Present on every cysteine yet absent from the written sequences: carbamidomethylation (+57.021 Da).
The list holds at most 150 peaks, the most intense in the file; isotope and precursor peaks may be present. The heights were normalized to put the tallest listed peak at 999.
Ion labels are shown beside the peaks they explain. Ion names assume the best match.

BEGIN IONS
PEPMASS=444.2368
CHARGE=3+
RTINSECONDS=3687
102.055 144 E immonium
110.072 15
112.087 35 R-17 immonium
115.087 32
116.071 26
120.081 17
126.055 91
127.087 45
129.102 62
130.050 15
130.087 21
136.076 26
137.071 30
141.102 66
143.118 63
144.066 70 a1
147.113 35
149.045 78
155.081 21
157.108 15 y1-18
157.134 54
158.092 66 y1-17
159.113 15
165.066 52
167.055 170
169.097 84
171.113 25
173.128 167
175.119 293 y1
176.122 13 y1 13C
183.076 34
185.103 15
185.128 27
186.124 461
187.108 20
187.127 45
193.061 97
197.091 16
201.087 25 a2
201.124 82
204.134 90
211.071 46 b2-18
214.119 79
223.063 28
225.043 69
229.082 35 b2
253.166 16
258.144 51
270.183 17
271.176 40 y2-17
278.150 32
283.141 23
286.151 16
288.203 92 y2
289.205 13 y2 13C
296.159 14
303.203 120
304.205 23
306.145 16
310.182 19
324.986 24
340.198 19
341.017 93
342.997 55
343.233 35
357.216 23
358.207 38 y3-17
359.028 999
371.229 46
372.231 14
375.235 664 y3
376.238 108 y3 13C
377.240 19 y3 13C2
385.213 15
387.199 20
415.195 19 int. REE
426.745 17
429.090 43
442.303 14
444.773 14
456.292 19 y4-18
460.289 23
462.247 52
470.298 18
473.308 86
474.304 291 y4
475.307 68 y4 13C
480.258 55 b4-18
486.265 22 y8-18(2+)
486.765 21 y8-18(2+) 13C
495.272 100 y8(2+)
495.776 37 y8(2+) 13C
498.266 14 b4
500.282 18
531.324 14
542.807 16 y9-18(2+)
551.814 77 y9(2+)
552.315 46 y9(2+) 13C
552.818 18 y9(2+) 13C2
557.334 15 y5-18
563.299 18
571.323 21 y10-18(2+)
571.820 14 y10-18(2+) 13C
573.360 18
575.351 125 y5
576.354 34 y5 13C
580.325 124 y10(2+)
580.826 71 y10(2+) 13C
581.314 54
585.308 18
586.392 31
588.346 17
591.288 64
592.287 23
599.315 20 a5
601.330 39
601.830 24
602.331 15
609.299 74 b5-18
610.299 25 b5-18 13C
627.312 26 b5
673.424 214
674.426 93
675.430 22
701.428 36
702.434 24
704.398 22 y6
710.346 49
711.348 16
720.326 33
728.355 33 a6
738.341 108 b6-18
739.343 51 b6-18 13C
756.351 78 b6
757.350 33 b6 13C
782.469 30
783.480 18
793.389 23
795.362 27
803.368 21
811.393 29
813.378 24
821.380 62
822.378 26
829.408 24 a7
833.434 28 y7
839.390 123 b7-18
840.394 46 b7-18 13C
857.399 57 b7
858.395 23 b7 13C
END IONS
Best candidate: (ac)-EGIREETVSLR [fairly confident, 85%]
Formula: C55H95N17O21
Calculated monoisotopic mass: 1329.6888 Da
Error: -0.2 ppm
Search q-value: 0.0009
Source protein: Proteasome subunit beta type-1 (PSMB1, P20618)
Protein's organism: Homo sapiens
Observed mass: 1329.689 Da
Order not fixed by the main ion series: none

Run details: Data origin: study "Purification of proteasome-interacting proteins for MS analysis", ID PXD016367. Sample from Homo sapiens. Recorded for this sample: strain: HCT116; material: cells; genotype: PSMD6-EGFP-3xFLAG knock-in (homozygous); treatment: formaldehyde cross-linking 0.2%; extract: anti-FLAG pull-down, FLAG peptide elution. The digestion used trypsin. Fragment spectra were generated by HCD and measured on Q Exactive.